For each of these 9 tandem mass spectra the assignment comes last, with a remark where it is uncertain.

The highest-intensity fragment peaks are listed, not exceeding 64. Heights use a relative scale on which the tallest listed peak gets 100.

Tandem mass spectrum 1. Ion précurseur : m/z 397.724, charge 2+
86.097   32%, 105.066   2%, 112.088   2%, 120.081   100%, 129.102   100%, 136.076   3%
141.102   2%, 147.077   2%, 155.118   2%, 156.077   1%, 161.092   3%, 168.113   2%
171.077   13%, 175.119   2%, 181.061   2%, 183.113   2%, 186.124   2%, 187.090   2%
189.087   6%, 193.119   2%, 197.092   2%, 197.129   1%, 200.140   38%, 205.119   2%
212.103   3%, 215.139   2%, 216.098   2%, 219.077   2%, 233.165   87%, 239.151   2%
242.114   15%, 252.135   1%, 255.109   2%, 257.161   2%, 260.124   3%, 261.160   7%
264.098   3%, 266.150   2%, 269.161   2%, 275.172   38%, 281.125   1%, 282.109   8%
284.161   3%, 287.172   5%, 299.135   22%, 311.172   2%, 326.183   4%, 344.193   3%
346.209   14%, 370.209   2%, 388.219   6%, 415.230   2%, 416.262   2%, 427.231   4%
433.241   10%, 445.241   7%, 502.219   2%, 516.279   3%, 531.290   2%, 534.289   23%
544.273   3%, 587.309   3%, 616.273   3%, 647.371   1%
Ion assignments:
147.077 y2
275.172 y3
346.209 y4
433.241 y5
534.289 y6
647.371 y7
261.160 b2
257.161 y3-H2O
415.230 y5-H2O
516.279 y6-H2O
344.193 b3-H2O
233.165 a2
161.092 int. TS-CO
171.077 int. TS-H2O
186.124 int. KG
189.087 int. TS
197.129 int. IT-H2O
200.140 int. AK
215.139 int. IT
242.114 int. TSA-H2O
260.124 int. TSA
269.161 int. SAK-H2O
287.172 int. SAK
388.219 int. TSAK
86.097 imm L/I
120.081 imm F
ID: FITSAKGA (high, 99%)
Species: Caenorhabditis elegans
Stretches of unproven order: G7-A8

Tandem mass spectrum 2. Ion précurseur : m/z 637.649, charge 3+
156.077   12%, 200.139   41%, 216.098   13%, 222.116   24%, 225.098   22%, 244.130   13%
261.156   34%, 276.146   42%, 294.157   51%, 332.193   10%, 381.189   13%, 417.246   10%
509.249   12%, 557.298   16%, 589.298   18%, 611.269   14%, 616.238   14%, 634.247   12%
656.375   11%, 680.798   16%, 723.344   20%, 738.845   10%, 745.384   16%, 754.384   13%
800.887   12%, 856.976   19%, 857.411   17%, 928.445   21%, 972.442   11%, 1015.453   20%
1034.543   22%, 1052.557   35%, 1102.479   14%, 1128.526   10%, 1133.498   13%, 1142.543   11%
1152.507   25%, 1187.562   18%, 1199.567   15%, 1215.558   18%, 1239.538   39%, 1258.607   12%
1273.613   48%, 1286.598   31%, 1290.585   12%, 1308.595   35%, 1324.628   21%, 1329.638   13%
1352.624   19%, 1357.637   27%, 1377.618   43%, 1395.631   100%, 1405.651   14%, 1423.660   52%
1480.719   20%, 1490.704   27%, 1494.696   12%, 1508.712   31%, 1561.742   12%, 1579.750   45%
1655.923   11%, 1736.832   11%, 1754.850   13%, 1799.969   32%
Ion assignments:
261.156 y2
332.193 y3
1754.850 y16
294.157 b3
381.189 b4
509.249 b5
723.344 b7
1308.595 b12
1395.631 b13
1508.712 b14
1579.750 b15
244.130 y2-NH3
1286.598 y12-NH3
800.887 y15-NH3^2
1736.832 y16-H2O
276.146 b3-H2O
1290.585 b12-H2O
1377.618 b13-H2O
1490.704 b14-H2O
1561.742 b15-H2O
1480.719 a14
200.139 int. AK
216.098 int. SQ
225.098 int. HS
ID: GVHSQVDGRQEDSLAAKN (high, 99%)
Species: Caenorhabditis elegans
Stretches of unproven order: G1-V2, V6-D7, G8-D12, K17-N18

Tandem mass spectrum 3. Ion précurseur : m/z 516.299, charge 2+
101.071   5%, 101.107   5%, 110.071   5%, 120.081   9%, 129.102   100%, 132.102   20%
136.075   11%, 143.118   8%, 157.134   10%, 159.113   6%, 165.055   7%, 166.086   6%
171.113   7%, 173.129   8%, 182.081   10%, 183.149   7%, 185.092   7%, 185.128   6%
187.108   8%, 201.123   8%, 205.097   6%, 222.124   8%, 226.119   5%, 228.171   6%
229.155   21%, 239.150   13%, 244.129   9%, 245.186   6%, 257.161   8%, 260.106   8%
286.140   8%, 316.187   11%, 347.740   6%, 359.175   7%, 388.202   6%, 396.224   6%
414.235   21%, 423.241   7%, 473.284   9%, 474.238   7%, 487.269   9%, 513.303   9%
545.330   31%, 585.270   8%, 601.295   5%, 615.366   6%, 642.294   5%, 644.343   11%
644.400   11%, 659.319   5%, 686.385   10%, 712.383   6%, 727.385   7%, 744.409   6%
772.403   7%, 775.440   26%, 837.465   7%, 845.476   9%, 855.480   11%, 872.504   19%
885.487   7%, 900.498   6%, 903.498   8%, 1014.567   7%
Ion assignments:
132.102 y1
245.186 y2
545.330 y5
644.400 y6
775.440 y7
903.498 y8
257.161 b2
388.202 b3
487.269 b4
615.366 b5
900.498 b8
885.487 y8-H2O
239.150 b2-H2O
712.383 b6-H2O
101.107 a1
872.504 a8
286.140 int. DGL
359.175 int. QMV
414.235 int. KDGL
474.238 int. MVKD
101.071 imm Q
ID: KQMVKDGLL (high, 99%)
Species: Caenorhabditis elegans
Stretches of unproven order: D6-G7

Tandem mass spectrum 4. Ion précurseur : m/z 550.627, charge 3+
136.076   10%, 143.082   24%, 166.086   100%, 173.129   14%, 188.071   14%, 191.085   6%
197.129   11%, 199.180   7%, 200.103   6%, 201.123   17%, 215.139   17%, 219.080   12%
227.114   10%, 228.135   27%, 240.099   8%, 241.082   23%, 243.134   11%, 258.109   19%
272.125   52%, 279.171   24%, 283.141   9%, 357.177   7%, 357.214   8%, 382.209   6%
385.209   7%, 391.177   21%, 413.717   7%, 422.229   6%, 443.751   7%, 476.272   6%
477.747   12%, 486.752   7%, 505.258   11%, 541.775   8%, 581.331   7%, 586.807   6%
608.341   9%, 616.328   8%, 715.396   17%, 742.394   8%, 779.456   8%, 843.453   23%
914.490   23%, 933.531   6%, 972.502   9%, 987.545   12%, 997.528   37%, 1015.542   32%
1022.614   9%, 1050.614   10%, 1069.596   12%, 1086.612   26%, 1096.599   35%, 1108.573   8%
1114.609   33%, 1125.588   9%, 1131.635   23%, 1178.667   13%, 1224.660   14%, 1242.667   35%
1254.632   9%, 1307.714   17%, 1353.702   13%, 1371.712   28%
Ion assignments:
166.086 y1
279.171 y2
391.177 b3
616.328 b5
715.396 b6
843.453 b7
422.229 b7^2
914.490 b8
1015.542 b9
1114.609 b10
1242.667 b11
1371.712 b12
227.114 b2-NH3
779.456 b7-CH4SO
413.717 b7-NH3^2
997.528 b9-H2O
1050.614 b10-CH4SO
1096.599 b10-H2O
1178.667 b11-CH4SO
1224.660 b11-H2O
1307.714 b12-CH4SO
1353.702 b12-H2O
987.545 a9
1086.612 a10
173.129 int. TV-CO
200.103 int. QA
201.123 int. TV
215.139 int. EI-CO
228.135 int. VQ
240.099 int. QE-H2O
243.134 int. EI
258.109 int. QE
357.177 int. VQE
ID: SRM[Oxidation]PKVQATVQEIF (high, 99%)
Species: Caenorhabditis elegans
Stretches of unproven order: S1-M3, P4-K5

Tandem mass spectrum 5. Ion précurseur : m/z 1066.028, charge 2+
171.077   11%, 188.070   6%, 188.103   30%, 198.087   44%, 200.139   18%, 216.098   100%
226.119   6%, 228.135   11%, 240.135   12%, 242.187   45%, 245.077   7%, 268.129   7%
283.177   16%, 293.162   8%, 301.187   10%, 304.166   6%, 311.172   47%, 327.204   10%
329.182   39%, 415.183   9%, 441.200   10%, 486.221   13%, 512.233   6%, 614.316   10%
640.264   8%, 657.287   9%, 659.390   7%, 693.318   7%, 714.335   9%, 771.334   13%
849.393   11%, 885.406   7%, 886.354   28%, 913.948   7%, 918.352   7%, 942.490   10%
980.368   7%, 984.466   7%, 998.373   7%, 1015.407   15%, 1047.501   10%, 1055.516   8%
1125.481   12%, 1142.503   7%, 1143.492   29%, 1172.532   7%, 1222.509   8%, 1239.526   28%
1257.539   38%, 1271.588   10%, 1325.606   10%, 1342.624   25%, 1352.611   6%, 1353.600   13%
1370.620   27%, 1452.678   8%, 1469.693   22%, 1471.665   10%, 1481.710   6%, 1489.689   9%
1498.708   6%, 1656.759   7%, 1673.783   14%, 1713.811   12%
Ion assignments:
304.166 y2
659.390 y5
1673.783 y15
216.098 b2
329.182 b3
942.490 b9
1342.624 b13
1471.665 b14
1713.811 b16
913.948 b17^2
1656.759 y15-NH3
198.087 b2-H2O
311.172 b3-H2O
1325.606 b13-NH3
188.103 a2
301.187 a3
200.139 int. NI-CO
228.135 int. NI
242.187 int. LK
245.077 int. DE
327.204 int. KPT
415.183 int. PTSE
486.221 int. PTSEA
ID: NTLKPTSEAGNNDEKNIVW via the M+1 peak (fairly high, 90%)
Species: Caenorhabditis elegans
Stretches of unproven order: N1-T2, P5-A9, G10-D13, K15-N16, V18-W19

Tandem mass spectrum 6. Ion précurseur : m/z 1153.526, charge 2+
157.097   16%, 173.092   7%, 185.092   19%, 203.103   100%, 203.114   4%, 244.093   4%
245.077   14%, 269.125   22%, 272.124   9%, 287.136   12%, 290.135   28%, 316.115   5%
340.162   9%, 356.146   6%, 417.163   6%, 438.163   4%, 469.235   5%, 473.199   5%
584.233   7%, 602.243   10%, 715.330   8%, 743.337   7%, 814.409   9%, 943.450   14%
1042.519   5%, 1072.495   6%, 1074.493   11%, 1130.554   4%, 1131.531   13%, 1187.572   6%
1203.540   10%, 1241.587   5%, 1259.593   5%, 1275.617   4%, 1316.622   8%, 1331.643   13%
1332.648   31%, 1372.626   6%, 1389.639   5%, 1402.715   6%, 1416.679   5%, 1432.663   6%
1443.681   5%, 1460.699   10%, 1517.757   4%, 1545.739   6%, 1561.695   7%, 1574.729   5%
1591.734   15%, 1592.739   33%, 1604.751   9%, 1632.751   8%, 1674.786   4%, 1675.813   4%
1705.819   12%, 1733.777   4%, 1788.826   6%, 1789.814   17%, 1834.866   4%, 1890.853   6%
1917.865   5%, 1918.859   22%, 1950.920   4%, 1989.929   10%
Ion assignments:
203.103 y2
290.135 y3
1131.531 y10
1460.699 y13
1591.734 y14
287.136 b3
473.199 b5
602.243 b6
715.330 b7
1331.643 b12
1788.826 b16
1917.865 b17
185.092 y2-H2O
272.124 y3-H2O
1443.681 y13-NH3
1574.729 y14-NH3
269.125 b3-H2O
340.162 b4-H2O
584.233 b6-H2O
173.092 int. AT
244.093 int. NE
245.077 int. DE
316.115 int. ADE
417.163 int. TADE
ID: NATADEIMESIRVNEDEVSPS (high, 99%)
Species: Caenorhabditis elegans
Stretches of unproven order: N1-T3, A4-D5, E9-I11, V13-D16, P20-S21

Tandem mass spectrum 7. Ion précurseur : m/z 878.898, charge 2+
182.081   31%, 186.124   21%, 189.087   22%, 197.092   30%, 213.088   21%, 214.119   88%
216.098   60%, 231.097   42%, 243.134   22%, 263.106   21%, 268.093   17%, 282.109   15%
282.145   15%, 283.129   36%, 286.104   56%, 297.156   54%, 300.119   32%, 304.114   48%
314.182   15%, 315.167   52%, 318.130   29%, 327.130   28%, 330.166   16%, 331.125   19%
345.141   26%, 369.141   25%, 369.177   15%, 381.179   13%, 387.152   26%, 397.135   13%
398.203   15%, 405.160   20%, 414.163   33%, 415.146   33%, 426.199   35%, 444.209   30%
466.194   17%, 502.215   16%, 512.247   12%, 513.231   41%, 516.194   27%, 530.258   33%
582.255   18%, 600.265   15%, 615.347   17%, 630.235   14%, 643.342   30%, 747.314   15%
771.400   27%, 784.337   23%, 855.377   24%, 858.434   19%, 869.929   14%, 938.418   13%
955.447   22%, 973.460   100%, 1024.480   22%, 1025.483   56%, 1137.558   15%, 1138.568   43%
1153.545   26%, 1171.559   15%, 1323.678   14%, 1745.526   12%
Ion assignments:
182.081 y1
283.129 y2
784.337 y7
314.182 b3
530.258 b5
643.342 b6
771.400 b7
858.434 b8
973.460 b9
1171.559 b11
297.156 b3-NH3
398.203 b4-NH3
512.247 b5-H2O
513.231 b5-NH3
955.447 b9-H2O
1153.545 b11-H2O
615.347 a6
282.109 int. SDP-H2O
286.104 int. TSD-H2O
300.119 int. SDP
304.114 int. TSD
330.166 int. TDI
331.125 int. NTD
405.160 int. TTSD
444.209 int. NTDI
502.215 int. PTTSD
ID: KANTDIQSDPTTSDTY (high, 99%)
Species: Caenorhabditis elegans
Stretches of unproven order: K1-N3, T4-D5, P10-T11, T12-D14

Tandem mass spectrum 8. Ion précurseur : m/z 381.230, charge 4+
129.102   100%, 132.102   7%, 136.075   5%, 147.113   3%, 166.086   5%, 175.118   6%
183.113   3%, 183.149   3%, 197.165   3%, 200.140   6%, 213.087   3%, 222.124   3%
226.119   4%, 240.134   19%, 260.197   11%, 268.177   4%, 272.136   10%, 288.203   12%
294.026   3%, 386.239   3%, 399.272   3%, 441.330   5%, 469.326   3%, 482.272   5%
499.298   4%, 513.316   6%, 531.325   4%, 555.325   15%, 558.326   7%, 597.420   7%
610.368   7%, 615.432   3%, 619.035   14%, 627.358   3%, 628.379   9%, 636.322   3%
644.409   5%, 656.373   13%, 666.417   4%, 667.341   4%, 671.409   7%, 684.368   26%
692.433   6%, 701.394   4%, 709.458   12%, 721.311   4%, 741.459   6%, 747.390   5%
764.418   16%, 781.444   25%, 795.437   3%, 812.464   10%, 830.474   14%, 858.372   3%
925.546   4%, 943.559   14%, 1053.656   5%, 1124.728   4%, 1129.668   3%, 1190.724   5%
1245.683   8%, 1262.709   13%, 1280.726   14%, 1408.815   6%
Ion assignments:
132.102 y1
260.197 y2
531.325 y4
644.409 y5
741.459 y6
555.325 y9^2
666.417 b5
781.444 b6
1262.709 b10
513.316 y4-H2O
268.177 b2-NH3
764.418 b6-NH3
1129.668 b9-H2O
1245.683 b10-NH3
482.272 int. RDPI
610.368 int. PIRDK
ID: KRQPRDPIRDKL (high, 99%)
Species: Caenorhabditis elegans
Stretches of unproven order: K1-Q3, P4-R5, R9-D10

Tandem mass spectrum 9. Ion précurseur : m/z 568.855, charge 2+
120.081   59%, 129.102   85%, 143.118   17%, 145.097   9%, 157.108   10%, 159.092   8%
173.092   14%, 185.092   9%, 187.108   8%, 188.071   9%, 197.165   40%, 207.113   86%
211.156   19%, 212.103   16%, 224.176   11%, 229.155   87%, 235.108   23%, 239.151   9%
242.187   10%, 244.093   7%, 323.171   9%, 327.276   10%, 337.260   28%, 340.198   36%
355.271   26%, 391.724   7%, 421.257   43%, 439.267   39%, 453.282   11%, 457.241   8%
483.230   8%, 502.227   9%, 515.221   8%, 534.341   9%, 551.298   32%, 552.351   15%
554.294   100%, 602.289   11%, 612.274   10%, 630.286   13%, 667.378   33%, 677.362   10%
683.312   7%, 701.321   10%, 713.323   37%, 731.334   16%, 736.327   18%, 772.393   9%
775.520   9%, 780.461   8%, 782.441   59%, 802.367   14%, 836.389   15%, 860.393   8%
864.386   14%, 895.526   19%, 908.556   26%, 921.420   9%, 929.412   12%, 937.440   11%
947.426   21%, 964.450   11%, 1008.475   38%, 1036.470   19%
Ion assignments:
229.155 y2
782.441 y7
391.724 y7^2
895.526 y8
242.187 b2
355.271 b3
908.556 b8
667.378 y6-H2O
224.176 b2-H2O
337.260 b3-H2O
775.520 b7-H2O
327.276 a3
340.198 int. PNK
439.267 int. PNKV
453.282 int. LPNK
457.241 int. NKVD
554.294 int. PNKVD
ID: KLLPNKVDPL (medium, 65%)

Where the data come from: In terms of species, the sample is from Caenorhabditis elegans. The digesting enzyme was chymotrypsin.